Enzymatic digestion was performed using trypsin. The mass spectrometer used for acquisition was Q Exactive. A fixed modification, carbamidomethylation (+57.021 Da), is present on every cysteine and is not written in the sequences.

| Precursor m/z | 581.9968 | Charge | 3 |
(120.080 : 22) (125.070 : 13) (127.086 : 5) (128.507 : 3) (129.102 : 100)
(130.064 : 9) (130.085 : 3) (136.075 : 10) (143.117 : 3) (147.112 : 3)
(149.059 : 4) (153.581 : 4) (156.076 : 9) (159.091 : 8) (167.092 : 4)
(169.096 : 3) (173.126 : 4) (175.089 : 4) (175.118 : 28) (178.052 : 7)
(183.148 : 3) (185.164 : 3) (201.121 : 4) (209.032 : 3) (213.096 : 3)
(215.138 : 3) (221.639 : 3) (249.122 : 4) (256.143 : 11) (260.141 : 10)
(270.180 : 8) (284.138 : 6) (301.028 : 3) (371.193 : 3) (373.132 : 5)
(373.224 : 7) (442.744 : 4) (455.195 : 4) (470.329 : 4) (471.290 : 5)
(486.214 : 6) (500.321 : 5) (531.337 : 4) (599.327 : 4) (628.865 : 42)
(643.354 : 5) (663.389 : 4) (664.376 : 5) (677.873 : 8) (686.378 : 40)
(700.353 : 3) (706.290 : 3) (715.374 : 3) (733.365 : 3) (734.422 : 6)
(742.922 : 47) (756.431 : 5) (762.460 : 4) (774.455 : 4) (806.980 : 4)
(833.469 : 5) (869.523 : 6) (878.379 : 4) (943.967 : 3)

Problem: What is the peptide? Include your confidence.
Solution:
1. MKLN[Deamidated]GAEILLESLRR: confident

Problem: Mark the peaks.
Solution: 175.118 y1, 531.337 y4, 500.321 y8^2, 628.865 y11^2, 686.378 y12^2, 742.922 y13^2, 806.980 y14^2, 260.141 b2, 373.224 b3, 643.354 y5-NH3, 756.431 y6-NH3, 869.523 y7-NH3, 677.873 y12-NH3^2, 734.422 y13-NH3^2, 371.193 internal GAEI, 373.132 internal N[Deamidated]GAE

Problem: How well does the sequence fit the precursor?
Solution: The theoretical value, m/z 581.9977, yields a relative error of -1.6 ppm.

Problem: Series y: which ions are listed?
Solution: y1, y4, y8, y11, y12, y13 and y14.

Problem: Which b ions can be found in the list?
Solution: b2 and b3.